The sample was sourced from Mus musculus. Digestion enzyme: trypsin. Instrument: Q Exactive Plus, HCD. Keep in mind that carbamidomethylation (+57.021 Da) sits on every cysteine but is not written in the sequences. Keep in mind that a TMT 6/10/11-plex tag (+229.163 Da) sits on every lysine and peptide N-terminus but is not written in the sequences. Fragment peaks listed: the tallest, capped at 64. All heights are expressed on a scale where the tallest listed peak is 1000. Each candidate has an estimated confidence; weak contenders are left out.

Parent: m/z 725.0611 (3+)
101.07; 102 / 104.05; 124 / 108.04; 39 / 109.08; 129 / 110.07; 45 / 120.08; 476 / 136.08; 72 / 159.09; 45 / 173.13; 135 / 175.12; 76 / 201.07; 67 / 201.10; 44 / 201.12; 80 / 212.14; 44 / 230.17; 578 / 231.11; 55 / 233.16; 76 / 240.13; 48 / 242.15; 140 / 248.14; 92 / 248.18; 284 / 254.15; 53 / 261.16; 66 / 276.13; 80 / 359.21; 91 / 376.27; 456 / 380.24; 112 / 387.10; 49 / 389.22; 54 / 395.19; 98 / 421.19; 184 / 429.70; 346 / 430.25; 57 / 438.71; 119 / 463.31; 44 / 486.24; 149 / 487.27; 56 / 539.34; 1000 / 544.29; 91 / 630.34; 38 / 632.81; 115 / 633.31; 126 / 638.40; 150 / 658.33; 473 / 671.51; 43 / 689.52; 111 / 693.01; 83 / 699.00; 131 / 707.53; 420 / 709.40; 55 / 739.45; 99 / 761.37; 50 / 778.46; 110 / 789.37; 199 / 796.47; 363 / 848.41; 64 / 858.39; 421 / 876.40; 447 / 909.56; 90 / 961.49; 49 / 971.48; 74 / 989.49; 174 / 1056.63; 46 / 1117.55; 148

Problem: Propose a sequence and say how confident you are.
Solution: EAGGNMSIQFLGTVYK - very high, 99%

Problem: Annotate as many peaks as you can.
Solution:
y_2	539.34
intact tag	230.17
immonium F	120.08
b_5	658.33
y_1	376.27
b_7	876.40
b_7-H2O	858.39
y_5	796.47
b_6	789.37
b_8	989.49
y_3	638.40
b_9	1117.55
internal-IQ	242.15
internal-SI-CO	173.13
immonium M	104.05
y_5-H2O	778.46
immonium Q	101.07
y_4	739.45
internal-QF-CO	248.14
b_4	544.29
b_1	359.21
y_6	909.56
internal-SI	201.12
internal-QF	276.13
internal-FL-CO	233.16
b_8-H2O	971.48
immonium Y	136.08
internal-FL	261.16
a_7	848.41
b_2	430.25
b_3	487.27
internal-IQF	389.22
a_6	761.37
a_8	961.49
y_7	1056.63
a_5	630.34